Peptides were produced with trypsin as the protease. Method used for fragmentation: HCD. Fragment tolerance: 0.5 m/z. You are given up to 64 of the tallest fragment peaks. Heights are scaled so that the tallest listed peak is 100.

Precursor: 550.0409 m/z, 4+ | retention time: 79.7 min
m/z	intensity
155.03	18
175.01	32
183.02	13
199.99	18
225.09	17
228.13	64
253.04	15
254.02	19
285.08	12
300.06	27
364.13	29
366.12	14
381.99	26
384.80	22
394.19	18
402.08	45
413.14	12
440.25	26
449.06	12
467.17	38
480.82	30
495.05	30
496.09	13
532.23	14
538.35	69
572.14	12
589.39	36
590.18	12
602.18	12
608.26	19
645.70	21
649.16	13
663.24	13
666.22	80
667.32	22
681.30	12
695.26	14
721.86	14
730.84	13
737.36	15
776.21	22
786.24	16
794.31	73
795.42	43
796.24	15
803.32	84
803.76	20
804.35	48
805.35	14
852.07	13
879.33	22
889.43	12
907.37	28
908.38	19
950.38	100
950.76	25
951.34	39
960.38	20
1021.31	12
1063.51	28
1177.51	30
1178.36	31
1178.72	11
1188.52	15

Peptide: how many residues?
The peptide is 18 residues long.

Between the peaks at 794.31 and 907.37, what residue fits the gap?
The gap is 113.06, which matches leucine or isoleucine (L/I), residue mass 113.08.

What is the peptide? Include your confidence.
LEDHLEGIINIFHQYSIR [firm]

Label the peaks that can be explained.
mz,ion
175.01,y1
225.09,b2-H2O
402.08,y6²⁺
467.17,a4
495.05,b4
496.09,b4 13C
532.23,y8²⁺
538.35,y4
589.39,y9²⁺
608.26,b5
645.70,y10²⁺
666.22,y5
667.32,y5 13C
721.86,y12-H2O²⁺
730.84,y12²⁺
737.36,b6
776.21,b7-H2O
794.31,b7
803.32,y6
852.07,y14²⁺
879.33,a8
889.43,b8-H2O
907.37,b8
908.38,b8 13C
950.38,y7
1063.51,y8
1177.51,y9

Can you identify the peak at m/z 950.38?
What appears at m/z 950.38 is y7, namely the last 7 residues (FHQYSIR), charge 1+.

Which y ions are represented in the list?
y1, y4, y5, y6, y7, y8, y9, y10, y12 and y14.

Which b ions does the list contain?
b4, b5, b6, b7 and b8.